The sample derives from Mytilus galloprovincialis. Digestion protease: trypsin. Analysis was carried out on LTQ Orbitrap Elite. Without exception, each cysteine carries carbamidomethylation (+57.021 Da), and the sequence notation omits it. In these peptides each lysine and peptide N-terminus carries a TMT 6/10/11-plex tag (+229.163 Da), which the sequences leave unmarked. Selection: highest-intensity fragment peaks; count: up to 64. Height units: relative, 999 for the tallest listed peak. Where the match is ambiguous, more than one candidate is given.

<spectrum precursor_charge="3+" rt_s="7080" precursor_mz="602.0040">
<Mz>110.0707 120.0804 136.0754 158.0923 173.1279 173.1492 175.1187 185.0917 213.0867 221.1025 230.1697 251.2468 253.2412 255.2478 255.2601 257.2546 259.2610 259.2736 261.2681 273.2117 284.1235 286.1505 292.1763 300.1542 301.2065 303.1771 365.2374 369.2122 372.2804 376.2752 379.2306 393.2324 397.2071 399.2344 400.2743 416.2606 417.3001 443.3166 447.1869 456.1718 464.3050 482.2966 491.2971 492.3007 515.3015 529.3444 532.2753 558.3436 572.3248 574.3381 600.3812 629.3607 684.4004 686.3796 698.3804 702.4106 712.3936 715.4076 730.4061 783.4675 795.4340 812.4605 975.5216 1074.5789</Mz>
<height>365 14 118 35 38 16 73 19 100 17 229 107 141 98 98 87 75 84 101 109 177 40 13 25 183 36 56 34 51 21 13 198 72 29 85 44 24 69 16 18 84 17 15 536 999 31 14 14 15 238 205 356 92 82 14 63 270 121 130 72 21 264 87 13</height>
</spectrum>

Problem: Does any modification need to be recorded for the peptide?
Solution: No, none to report.

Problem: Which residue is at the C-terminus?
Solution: R, that is, arginine.

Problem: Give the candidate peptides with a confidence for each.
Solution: YVHTVYPDALLGAR [99%]

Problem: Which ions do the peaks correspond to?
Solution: immonium H at 110.0707 | immonium Y at 136.0754 | y1-NH3 at 158.0923 | y1 at 175.1187 | internal-PD-CO at 185.0917 | internal-PD at 213.0867 | cleaved tag at 230.1697 | internal-PDA at 284.1235 | y3-NH3 at 286.1505 | internal-DAL at 300.1542 | y3 at 303.1771 | a1 at 365.2374 | b1 at 393.2324 | internal-PDAL at 397.2071 | y4-NH3 at 399.2344 | y4 at 416.2606 | internal-YPDA at 447.1869 | a2 at 464.3050 | b2 at 492.3007 | y5 at 529.3444 | y6 at 600.3812 | b3 at 629.3607 | y7-NH3 at 698.3804 | a4 at 702.4106 | b4-H2O at 712.3936 | y7 at 715.4076 | b4 at 730.4061 | y8-NH3 at 795.4340 | y8 at 812.4605 | y9 at 975.5216

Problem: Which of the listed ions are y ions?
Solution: y1, y3, y4, y5, y6, y7, y8 and y9.

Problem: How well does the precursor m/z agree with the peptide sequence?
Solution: Calculation gives m/z 602.0033, hence an error of +1.1 ppm.

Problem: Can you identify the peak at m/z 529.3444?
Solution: You are looking at y5 at m/z 529.3444, which corresponds to the last 5 residues (LLGAR), charge 1+.

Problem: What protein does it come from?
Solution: Hexosyltransferase (MGAL_10B000934, A0A8B6DKC4), residues 7 to 20.